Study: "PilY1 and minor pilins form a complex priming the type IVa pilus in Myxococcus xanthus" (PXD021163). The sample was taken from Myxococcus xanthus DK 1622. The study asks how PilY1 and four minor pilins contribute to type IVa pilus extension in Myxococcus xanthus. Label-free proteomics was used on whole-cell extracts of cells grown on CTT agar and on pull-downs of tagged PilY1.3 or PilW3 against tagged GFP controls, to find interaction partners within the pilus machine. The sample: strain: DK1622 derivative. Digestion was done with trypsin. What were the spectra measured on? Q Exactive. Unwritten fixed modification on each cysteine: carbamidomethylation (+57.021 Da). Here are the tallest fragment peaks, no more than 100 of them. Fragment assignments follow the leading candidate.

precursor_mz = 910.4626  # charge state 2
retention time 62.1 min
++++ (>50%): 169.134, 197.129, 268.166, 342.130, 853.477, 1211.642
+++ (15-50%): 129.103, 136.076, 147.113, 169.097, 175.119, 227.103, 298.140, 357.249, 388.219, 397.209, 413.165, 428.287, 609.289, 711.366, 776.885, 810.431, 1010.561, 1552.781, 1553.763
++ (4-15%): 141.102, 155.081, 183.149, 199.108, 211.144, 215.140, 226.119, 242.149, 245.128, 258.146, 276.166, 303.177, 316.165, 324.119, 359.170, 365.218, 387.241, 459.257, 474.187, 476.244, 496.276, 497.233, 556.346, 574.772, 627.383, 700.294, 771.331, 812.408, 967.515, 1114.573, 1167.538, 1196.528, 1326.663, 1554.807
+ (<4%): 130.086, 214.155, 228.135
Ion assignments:
b2 197.129
a2 169.134
b3 268.166
y11 1211.642
y8 853.477
int(PED) 342.130
y3 357.249
int(APED) 413.165
b6 609.289
int(AP) 169.097
y1-H2O 129.103
y14²⁺ 776.885
y4 428.287
int(PE) 227.103
y1 147.113
int(VAPE) 397.209
int(APE) 298.140
int(PEDPFN) 700.294
int(PI-CO) 183.149
y12 1326.663
int(PFN) 359.170
int(AP-CO) 141.102
y15²⁺ 812.408
y9 967.515
int(PI) 211.144
y6 627.383
int(PE-CO) 199.108
int(PEAQA) 497.233
int(PED-H2O) 324.119
b4 365.218
y5 556.346
int(PF) 245.128
b5-H2O 476.244
y1-NH3 130.086
Putative IDs:
1. PVAPEDPFNPEAQAPIK, probability 99%
Mods: none
Theoretical neutral mass: 1818.9152 Da
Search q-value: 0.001
Taxon: Myxococcus xanthus
Observed mass: 1818.911 Da